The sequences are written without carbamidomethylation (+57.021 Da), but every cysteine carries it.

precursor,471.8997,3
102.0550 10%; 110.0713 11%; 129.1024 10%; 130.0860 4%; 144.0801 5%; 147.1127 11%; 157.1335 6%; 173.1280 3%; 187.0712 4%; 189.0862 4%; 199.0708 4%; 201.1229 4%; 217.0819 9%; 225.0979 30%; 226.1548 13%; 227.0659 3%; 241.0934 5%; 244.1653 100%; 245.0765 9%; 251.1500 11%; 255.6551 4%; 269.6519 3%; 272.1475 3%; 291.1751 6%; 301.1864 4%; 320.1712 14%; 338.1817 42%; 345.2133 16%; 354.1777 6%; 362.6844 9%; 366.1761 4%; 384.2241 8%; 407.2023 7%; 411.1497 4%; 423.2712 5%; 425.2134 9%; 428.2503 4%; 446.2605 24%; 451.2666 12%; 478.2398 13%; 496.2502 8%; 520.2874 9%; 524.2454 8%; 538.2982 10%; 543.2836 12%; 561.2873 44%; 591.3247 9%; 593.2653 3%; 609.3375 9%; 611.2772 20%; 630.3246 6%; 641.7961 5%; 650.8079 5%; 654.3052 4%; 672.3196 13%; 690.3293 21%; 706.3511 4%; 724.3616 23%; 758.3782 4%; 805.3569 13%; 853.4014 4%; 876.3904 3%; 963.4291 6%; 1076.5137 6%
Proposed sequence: ISHLSADEDTTPK (high)
Mods: none; Theoretical neutral mass: 1412.6783 Da; Precursor error: -0.8 ppm; Backbone bonds with an ion: 12 of 12
Peaks accounted for: imm E (102.0550); imm H (110.0713); y1-H2O (129.1024); y1-NH3 (130.0860); y1 (147.1127); a2 (173.1280); AD internal (187.0712); DT-CO internal (189.0862); DT-H2O internal (199.0708); b2 (201.1229); DT internal (217.0819); SH internal (225.0979); y2-H2O (226.1548); DE-H2O internal (227.0659); y2 (244.1653); DE internal (245.0765); HL internal (251.1500); b5++ (269.6519); b3-H2O (320.1712); b3 (338.1817); y3 (345.2133); b7++ (362.6844); a4 (423.2712); SHLS internal (425.2134); y4-H2O (428.2503); y4 (446.2605); b4 (451.2666); b5-H2O (520.2874); b5 (538.2982); y5 (561.2873); b6-H2O (591.3247); b6 (609.3375); y12-H2O++ (641.7961); y12++ (650.8079); y6-H2O (672.3196); y6 (690.3293); b7-H2O (706.3511); b7 (724.3616); y7 (805.3569); b8 (853.4014); y8 (876.3904); y9 (963.4291); y10 (1076.5137)

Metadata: Experimental condition: run type: standard. Dissociation method: HCD. These are synthetic peptides, not a digest.